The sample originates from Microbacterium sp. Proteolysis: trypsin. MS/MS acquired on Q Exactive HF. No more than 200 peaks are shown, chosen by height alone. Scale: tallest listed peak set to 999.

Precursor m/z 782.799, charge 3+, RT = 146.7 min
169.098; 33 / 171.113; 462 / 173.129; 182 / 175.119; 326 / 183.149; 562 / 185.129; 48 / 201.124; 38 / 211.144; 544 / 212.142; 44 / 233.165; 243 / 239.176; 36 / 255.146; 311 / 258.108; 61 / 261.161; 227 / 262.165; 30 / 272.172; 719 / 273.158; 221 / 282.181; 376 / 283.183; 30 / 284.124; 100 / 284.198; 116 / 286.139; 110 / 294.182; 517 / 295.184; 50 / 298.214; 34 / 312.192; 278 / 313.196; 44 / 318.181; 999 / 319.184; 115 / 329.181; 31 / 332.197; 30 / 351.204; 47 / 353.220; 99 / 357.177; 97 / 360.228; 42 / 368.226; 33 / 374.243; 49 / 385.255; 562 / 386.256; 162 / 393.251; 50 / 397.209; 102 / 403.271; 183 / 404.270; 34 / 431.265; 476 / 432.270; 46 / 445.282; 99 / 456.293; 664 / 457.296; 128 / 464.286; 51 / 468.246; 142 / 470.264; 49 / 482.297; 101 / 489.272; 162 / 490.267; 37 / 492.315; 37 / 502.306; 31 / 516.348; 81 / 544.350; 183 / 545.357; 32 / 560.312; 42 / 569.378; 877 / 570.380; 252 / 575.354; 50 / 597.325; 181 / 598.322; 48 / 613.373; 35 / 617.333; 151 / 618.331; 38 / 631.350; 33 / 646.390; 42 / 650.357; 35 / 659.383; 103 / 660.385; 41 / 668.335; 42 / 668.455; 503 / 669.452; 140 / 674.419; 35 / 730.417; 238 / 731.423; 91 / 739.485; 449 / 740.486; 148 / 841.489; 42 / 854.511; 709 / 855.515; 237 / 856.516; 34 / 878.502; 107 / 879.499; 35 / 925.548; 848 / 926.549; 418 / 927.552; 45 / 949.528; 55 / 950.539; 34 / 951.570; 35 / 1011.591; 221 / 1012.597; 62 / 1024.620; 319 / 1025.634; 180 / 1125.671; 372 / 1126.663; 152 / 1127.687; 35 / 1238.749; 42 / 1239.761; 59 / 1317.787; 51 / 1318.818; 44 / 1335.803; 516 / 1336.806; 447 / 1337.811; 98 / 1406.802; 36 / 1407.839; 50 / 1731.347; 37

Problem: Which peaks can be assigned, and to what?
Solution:
169.098 int(AP)
171.113 b2
173.129 int(TV-CO)
175.119 y1
183.149 int(PL-CO)
185.129 int(LA)
201.124 int(TV)
211.144 int(PL)
233.165 int(FL-CO)
255.146 y2-NH3
258.108 int(ADA)
261.161 int(FL)
262.165 int(FL) M+1
272.172 y2
282.181 int(APL)
283.183 int(APL) M+1
284.124 int(DAP)
284.198 int(AVI)
286.139 int(VAD)
294.182 int(PLT-H2O)
295.184 int(PLT-H2O) M+1
298.214 int(IAL)
312.192 int(PLT)
313.196 int(PLT) M+1
318.181 b3
319.184 b3 M+1
353.220 int(APLA)
357.177 int(VADA)
360.228 int(VFL)
368.226 y3-NH3
374.243 int(FLL)
385.255 y3
386.256 y3 M+1
397.209 int(LDAP)
403.271 a4
431.265 b4
432.270 b4 M+1
456.293 y4
457.296 y4 M+1
482.297 int(PLTVA)
489.272 int(FLLD)
492.315 int(PLAPL)
544.350 b5
545.357 b5 M+1
569.378 y5
570.380 y5 M+1
597.325 int(PLTVAD)
659.383 b6
660.385 b6 M+1
730.417 b7
731.423 b7 M+1
739.485 y7
740.486 y7 M+1
854.511 y8
855.515 y8 M+1
856.516 y8 M+2
925.548 y9
926.549 y9 M+1
927.552 y9 M+2
1011.591 b10
1012.597 b10 M+1
1024.620 y10
1125.671 y11
1238.749 y12
1239.761 y12 M+1
1317.787 y13-H2O
1335.803 y13
1336.806 y13 M+1
1337.811 y13 M+2

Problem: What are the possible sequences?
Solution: AVFLLDAPLAPLTVADAVIALPR
Probability: 99%
Could also be: n/a

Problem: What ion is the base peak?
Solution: The signal at m/z 318.181 is annotated b3: the first 3 residues (AVF), charge 1+.

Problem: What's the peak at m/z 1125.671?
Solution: That peak, m/z 1125.671, is y11: the last 11 residues (TVADAVIALPR), charge 1+.